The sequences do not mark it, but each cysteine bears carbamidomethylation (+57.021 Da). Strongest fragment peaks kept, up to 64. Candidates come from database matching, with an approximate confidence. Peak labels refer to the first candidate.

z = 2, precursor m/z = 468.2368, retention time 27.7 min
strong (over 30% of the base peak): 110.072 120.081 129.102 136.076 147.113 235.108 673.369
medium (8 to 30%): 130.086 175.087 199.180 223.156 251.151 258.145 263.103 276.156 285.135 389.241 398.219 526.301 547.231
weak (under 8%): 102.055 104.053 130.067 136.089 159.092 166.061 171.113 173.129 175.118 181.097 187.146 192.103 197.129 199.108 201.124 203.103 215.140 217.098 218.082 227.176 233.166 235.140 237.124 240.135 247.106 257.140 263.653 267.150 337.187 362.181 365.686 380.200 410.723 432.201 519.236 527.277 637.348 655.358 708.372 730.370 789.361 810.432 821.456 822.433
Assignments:
147.113,y(1)
276.156,y(2)
389.241,y(3)
526.301,y(4)
263.653,y(4)++
673.369,y(5)
337.187,y(5)++
410.723,y(6)++
263.103,b(2)
547.231,b(4)
789.361,b(6)
129.102,y(1)-H2O
130.086,y(1)-NH3
258.145,y(2)-H2O
655.358,y(5)-H2O
235.108,a(2)
519.236,a(4)
223.156,int(HI-CO)
251.151,int(HI)
257.140,int(FH-CO)
285.135,int(FH)
398.219,int(FHI)
432.201,int(FFH)
102.055,E immonium
110.072,H immonium
120.081,F immonium
Top hit: DFFHIEK
Reliability: 0.99
Modified residues: none
Elemental formula: C45H62N10O12
Mass error: +4.5 ppm
Intensity explained: 73%
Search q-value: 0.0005
Measured neutral mass: 934.459 Da
Order taken from the database: none

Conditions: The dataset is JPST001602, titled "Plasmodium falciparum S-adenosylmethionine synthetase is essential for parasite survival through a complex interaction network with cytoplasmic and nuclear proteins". Experimental condition: organism: Plasmodium falciparum; strain: NF54; extract: streptavidin pull-down of biotinylated proteins; method: nanoLC-MS/MS Orbitrap Exploris 480 DDA positive mode. Digestion protease: trypsin. The method of fragmentation was HCD.